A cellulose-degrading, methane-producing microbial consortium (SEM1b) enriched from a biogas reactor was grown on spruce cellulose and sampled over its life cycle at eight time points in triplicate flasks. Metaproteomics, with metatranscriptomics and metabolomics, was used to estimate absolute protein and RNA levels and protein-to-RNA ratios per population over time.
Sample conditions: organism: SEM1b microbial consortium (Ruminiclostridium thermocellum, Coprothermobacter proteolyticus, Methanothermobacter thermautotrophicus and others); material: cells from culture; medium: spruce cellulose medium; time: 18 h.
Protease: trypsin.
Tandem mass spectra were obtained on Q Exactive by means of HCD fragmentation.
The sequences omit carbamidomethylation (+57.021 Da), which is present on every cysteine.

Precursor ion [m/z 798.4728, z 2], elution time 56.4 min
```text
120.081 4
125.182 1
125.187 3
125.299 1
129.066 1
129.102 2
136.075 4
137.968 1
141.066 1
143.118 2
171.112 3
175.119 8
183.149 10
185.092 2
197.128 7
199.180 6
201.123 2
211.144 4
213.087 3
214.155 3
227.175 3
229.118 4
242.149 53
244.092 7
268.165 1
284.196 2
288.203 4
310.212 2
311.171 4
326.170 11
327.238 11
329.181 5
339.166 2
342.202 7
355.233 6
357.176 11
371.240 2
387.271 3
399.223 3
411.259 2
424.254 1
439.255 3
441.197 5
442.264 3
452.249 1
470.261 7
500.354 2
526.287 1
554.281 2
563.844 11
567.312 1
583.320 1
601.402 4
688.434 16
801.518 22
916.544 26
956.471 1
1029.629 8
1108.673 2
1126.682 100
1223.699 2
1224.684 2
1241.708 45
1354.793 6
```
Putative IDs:
  AGLIDPISISELVLR, confident, 99%
Modifications: none
Calculated mass: 1594.9294 Da
Precursor mass error: +1.0 ppm
Share of listed intensity explained: 77%
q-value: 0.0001
Species: Coprothermobacter proteolyticus
Precursor neutral mass: 1594.931 Da
Peaks accounted for: b2 = 129.07; int GL-CO = 143.12; int GL = 171.11; y1 = 175.12; int PI-CO = 183.15; int DP-CO = 185.09; int LI-CO = 199.18; int IS = 201.12; int PI = 211.14; int DP = 213.09; a3 = 214.16; int LI = 227.18; int ID = 229.12; b3 = 242.15; int GLI = 284.20; y2 = 288.20; int IDP = 326.17; a4 = 327.24; int LID = 342.20; b4 = 355.23; y3 = 387.27; int GLID = 399.22; int PISI = 411.26; int LIDP = 439.26; a5 = 442.26; b5-H2O = 452.25; b5 = 470.26; y4 = 500.35; y10(2+) = 563.84; b6 = 567.31; y8 = 916.54; y9 = 1029.63; y10-H2O = 1108.67; y10 = 1126.68; y11-H2O = 1223.70; y11-NH3 = 1224.68; y11 = 1241.71; y12 = 1354.79